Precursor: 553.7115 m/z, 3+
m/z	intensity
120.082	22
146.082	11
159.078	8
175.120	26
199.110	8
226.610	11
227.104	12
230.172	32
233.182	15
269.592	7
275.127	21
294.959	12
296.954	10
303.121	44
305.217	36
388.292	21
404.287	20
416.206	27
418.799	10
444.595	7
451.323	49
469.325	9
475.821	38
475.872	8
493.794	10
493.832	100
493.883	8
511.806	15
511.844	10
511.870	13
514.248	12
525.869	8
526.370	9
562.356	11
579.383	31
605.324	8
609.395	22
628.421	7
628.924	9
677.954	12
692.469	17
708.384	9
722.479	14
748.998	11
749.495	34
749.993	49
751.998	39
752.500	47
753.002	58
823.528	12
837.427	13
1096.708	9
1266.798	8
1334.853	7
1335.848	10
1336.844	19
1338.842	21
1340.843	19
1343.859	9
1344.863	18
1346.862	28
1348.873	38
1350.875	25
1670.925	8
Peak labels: y1 +K(+304.21) 451.323, y3 +TG 609.395, y4 +L 722.479, y5 +T 823.528, y6(2+) +K(+304.21) 628.421, b1 +(+304.21)-V 404.287, b2(2+) +K(+304.21) 418.799, b3(2+) +T 469.325, b4(2+) +L 525.869, whole tag 305.217, b4(2+) iso1 526.370, y6(2+) iso1 628.924
Assignment: (+304.21)-VK(+304.21)TLTGK(+304.21)
Conf.: 90%
Mods: a TMTpro tag on the N-terminus, a TMTpro tag on K2 and a TMTpro tag on K7
Cleavages seen: 5 of 6
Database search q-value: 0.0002
Measured neutral mass: 1658.113 Da
Order not shown by the fragments: T5-G6

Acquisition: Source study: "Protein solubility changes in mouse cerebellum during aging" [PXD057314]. Biological source: Mus musculus. Cleavage enzyme: trypsin. Instrument and fragmentation method: Orbitrap Exploris 480, HCD.